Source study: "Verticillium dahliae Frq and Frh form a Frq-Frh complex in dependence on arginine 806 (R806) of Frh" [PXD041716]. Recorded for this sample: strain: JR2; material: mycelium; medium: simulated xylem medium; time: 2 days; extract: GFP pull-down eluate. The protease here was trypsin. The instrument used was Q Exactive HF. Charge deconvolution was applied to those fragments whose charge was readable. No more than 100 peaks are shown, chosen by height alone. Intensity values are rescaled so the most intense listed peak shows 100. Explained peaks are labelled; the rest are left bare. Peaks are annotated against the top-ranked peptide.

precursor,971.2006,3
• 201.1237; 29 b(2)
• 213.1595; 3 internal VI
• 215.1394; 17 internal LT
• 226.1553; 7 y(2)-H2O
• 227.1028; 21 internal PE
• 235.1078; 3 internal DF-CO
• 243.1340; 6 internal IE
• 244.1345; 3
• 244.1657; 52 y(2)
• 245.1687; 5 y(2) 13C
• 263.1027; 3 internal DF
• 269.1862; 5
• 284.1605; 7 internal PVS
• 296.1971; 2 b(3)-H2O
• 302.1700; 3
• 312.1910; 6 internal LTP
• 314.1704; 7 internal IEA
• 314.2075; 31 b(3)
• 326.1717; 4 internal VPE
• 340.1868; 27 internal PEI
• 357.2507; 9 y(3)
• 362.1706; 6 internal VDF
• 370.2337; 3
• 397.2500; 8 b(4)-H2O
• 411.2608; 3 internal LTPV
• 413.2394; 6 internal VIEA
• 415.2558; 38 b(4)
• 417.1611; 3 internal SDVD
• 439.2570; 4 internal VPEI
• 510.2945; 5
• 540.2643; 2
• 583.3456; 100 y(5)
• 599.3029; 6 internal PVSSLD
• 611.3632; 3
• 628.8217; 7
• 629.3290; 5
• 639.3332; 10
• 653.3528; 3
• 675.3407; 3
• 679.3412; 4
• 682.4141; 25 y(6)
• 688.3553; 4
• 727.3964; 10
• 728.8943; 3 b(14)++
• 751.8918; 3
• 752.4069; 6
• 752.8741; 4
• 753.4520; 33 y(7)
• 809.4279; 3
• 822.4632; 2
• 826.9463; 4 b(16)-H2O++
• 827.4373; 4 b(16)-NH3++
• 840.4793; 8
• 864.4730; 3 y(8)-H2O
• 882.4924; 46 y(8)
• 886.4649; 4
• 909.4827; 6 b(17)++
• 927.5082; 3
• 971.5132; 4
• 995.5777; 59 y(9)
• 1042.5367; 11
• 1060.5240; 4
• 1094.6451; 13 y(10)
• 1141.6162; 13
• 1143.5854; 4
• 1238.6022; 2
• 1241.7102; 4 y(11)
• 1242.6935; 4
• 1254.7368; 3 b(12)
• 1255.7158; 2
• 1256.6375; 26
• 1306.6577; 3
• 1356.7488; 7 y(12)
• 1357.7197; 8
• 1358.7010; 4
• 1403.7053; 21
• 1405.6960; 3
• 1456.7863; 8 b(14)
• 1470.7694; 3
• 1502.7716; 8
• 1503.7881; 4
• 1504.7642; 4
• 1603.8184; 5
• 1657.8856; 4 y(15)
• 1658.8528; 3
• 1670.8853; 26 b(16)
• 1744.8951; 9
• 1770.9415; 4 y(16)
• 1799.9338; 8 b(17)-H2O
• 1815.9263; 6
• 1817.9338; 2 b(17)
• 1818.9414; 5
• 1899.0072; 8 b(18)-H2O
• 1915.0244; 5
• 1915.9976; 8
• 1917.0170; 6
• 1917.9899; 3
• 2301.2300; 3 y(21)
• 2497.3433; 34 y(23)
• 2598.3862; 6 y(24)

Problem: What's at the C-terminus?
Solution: Lysine, K.

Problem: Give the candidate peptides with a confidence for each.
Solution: SLLTPVSSLDKLSDVDFVIEAVPEIPK
Match confidence: 99%